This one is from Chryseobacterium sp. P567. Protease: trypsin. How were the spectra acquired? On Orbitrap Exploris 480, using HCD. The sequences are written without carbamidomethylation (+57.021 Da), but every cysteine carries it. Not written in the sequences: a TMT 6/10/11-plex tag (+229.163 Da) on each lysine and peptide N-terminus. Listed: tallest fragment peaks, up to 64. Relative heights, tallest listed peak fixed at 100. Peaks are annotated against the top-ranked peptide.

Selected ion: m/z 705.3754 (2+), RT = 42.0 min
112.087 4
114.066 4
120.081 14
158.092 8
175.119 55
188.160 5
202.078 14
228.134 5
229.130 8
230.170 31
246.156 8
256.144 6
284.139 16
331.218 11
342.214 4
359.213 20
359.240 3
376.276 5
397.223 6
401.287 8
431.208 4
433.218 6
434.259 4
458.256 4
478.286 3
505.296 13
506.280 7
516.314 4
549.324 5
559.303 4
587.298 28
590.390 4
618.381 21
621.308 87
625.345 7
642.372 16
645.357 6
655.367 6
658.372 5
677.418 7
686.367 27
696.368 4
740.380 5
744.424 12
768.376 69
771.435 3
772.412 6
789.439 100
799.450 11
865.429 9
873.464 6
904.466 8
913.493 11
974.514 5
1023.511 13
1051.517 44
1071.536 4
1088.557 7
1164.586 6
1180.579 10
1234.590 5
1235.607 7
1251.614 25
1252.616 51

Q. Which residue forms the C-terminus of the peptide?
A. Arginine, R.

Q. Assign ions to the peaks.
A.
175.119: y1
246.156: y2
359.240: y3
642.372: y5
789.439: y6
904.466: y7
359.213: b1
506.280: b2
621.308: b3
768.376: b4
865.429: b5
1051.517: b6
1164.586: b7
158.092: y1-NH3
229.130: y2-NH3
342.214: y3-NH3
625.345: y5-NH3
772.412: y6-NH3
331.218: a1
478.286: a2
740.380: a4
1023.511: a6
696.368: p-H2O^2+
256.144: internal PW-CO
284.139: internal PW
397.223: internal PWI
431.208: internal FPW
112.087: R-NH3 immonium
120.081: F immonium
230.170: tag ion

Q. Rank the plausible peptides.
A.
1. EFDFPWIAR 99%

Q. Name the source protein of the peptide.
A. 3'-5' exonuclease (EG352_15405, A0AAD1DWM7, Chryseobacterium indologenes), residues 117 to 125; number of other genes with the same peptide: 5.

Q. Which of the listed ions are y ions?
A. y1, y2, y3, y5, y6 and y7.

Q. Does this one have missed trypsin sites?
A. None.